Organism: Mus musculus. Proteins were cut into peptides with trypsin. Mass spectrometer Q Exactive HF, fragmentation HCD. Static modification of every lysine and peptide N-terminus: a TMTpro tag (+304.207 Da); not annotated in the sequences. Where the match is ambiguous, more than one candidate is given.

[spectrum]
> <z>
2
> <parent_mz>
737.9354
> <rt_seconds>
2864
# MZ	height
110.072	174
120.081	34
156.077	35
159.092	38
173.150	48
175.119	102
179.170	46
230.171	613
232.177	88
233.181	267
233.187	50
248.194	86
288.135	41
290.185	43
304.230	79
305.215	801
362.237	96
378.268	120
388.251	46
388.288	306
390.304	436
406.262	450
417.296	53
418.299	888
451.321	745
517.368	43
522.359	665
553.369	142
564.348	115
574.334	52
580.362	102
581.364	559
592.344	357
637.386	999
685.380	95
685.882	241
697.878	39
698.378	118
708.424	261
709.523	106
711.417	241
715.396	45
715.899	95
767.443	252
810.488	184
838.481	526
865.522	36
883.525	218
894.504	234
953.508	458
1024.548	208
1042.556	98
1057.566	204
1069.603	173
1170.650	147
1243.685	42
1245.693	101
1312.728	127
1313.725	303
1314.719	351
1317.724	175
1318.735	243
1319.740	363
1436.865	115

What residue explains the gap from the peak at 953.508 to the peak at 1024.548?
That is a gap of 71.040, so it matches alanine (A) (residue mass 71.037).

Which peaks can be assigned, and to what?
{"451.321": "y1", "522.359": "y2", "637.386": "y3", "708.424": "y4", "894.504": "y5", "1057.566": "y6", "418.299": "b1", "581.364": "b2", "767.443": "b3", "838.481": "b4", "953.508": "b5", "1024.548": "b6", "390.304": "a1", "553.369": "a2", "810.488": "a4", "159.092": "immonium W", "305.215": "whole tag"}

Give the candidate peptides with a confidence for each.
{"LYWADAK": "99%"}

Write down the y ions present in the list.
y1, y2, y3, y4, y5 and y6.

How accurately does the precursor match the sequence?
That is an error of +5.8 ppm, since the calculated m/z is 737.9311.